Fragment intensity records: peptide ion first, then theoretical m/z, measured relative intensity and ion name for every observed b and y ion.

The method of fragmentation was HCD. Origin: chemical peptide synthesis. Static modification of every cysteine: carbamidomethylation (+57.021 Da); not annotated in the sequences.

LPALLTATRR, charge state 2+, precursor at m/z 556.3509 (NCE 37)
175.119	38	y1
211.144	18	b2
282.181	48	b3
331.220	2	y2
359.222	2	y6^2
395.265	15	b4
415.764	6	y7^2
432.268	2	y3
451.283	7	y8^2
499.809	100	y9^2
503.305	5	y4
508.349	1	b5
604.353	16	y5
717.437	13	y6
830.521	6	y7
901.558	9	y8
937.583	5	b9
998.611	3	y9

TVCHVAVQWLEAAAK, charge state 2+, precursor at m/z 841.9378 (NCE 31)
147.113	24	y1
201.123	17	b2
218.150	32	y2
289.187	26	y3
360.224	37	y4
361.154	17	b3
448.226	6	b8^2
489.267	21	y5
498.213	55	b4
541.266	19	b9^2
597.281	49	b5
597.808	11	b10^2
602.351	17	y6
661.864	31	y12^2
662.329	17	b11^2
668.318	34	b6
697.848	5	b12^2
733.366	5	b13^2
741.880	48	y13^2
767.387	27	b7
788.430	22	y7
791.414	3	y14^2
895.445	39	b8
916.489	28	y8
1015.557	35	y9
1081.525	27	b9
1086.594	100	y10
1185.663	48	y11
1194.609	13	b10
1322.722	23	y12
1323.651	13	b11
1394.688	6	b12
1465.726	6	b13
1482.752	8	y13
1536.763	4	b14

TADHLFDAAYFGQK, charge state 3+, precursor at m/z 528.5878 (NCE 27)
147.113	6	y1
173.092	9	b2
240.134	7	y4^2
269.635	1	b5^2
275.171	4	y2
321.666	24	y5^2
332.193	41	y3
343.169	1	b6^2
357.184	4	y6^2
392.703	3	y7^2
400.682	25	b7^2
425.178	6	b4
436.201	18	b8^2
471.719	6	b9^2
479.261	91	y4
538.262	16	b5
553.251	1	b10^2
642.325	100	y5
648.822	3	y11^2
685.330	8	b6
706.336	14	y12^2
713.362	44	y6
741.854	9	y13^2
784.399	14	y7
800.357	33	b7
871.394	50	b8
899.426	11	y8
942.432	44	b9
1046.494	4	y9
1105.495	7	b10
1159.578	2	y10

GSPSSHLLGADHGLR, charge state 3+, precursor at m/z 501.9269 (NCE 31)
145.061	16	b2
175.119	4	y1
241.645	10	y4^2
299.159	4	y5^2
334.677	3	y6^2
345.224	13	y3
363.188	9	y7^2
419.730	9	y8^2
454.235	100	b10^2
476.272	7	y9^2
482.283	28	y4
544.802	16	y10^2
588.318	16	y11^2
597.310	7	y5
631.834	31	y12^2
668.347	4	y6
680.360	49	y13^2
725.369	38	y7
838.453	28	y8
951.537	12	y9

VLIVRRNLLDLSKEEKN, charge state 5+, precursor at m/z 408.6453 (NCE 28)
133.061	100	y1
213.160	24	b2
261.156	24	y2
324.172	24	y5^2
367.688	29	y6^2
390.198	24	y3
424.230	86	y7^2
426.282	5	b7^2
482.824	10	b8^2
519.241	62	y4
596.880	43	b10^2
653.422	5	b11^2
734.368	19	y6

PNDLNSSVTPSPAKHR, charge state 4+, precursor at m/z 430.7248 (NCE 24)
175.119	5	y1
212.103	4	b2
264.821	3	y7^3
298.503	7	y8^3
304.685	15	y5^2
312.178	4	y2
327.130	19	b3
348.201	15	y6^2
396.727	85	y7^2
440.214	18	b4
440.273	2	y3
447.251	100	y8^2
496.785	44	y9^2
511.310	3	y4
540.301	22	y10^2
554.257	17	b5
583.817	11	y11^2
608.363	19	y5
641.289	6	b6
695.395	9	y6
728.321	5	b7
792.448	15	y7

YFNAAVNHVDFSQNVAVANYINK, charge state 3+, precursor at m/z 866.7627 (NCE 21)
147.113	3	y1
261.156	9	y2
311.139	7	b2
374.240	5	y3
425.182	7	b3
446.748	2	y8^2
496.219	4	b4
537.303	4	y4
553.304	1	y10^2
566.265	2	b10^2
567.256	3	b5
617.333	2	y11^2
639.799	2	b11^2
651.346	11	y5
660.849	1	y12^2
666.325	2	b6
683.315	3	b12^2
722.383	38	y6
734.383	3	y13^2
747.344	12	b13^2
804.365	42	b14^2
821.452	37	y7
853.900	55	b15^2
889.418	20	b16^2
892.489	100	y8
909.960	2	y16^2
938.952	7	b17^2
966.982	5	y17^2
974.471	3	b18^2
991.557	15	y9
1016.495	8	b9
1031.493	3	b19^2
1052.035	11	y19^2
1087.553	6	y20^2
1105.600	12	y10
1113.024	5	b20^2
1131.522	5	b10
1144.575	17	y21^2
1278.590	8	b11
1365.622	3	b12
1493.681	4	b13
1607.724	2	b14